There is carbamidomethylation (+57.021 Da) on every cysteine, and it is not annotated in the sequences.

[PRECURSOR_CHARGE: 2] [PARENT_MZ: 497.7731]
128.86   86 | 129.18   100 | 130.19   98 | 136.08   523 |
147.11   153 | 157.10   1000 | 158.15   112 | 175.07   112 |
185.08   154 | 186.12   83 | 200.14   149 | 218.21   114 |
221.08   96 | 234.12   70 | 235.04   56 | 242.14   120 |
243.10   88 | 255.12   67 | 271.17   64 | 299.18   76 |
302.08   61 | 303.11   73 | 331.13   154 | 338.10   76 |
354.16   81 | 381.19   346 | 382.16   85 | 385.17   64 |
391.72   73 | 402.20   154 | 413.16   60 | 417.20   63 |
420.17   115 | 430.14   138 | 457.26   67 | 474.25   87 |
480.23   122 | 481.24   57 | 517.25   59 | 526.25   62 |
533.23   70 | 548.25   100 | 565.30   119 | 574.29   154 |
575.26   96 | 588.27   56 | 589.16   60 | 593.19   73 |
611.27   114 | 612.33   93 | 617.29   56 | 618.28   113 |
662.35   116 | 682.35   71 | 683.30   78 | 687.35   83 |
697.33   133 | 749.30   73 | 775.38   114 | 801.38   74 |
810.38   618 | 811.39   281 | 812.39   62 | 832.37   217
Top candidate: AIGAAMVYAK
Match probability: 0.99
Modified residues: none | Formula: C45H75N11O12S | Calculated monoisotopic mass: 993.5317 Da | Error: -0.1 ppm | Bond coverage: 8 of 9 | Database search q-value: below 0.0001 | Source protein: Uncharacterized protein (Tery_5011, Q10V01) | Order not fixed by the main ion series: A1-I2
Fragment assignments:
y1: 147.11
y2: 218.21
y3: 381.19
y4: 480.23
y5: 611.27
y6: 682.35
y8: 810.38
b2: 185.08
b3: 242.14
y2-H2O: 200.14
a2: 157.10
immonium Y: 136.08
y3 isotope: 382.16
y8 isotope: 811.39

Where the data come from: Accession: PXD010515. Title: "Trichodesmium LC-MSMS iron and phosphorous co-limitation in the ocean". This one is from Trichodesmium erythraeum IMS101. Cleavage enzyme: trypsin. These spectra were measured on Orbitrap Fusion. Fragment m/z values are accurate only to about 0.5.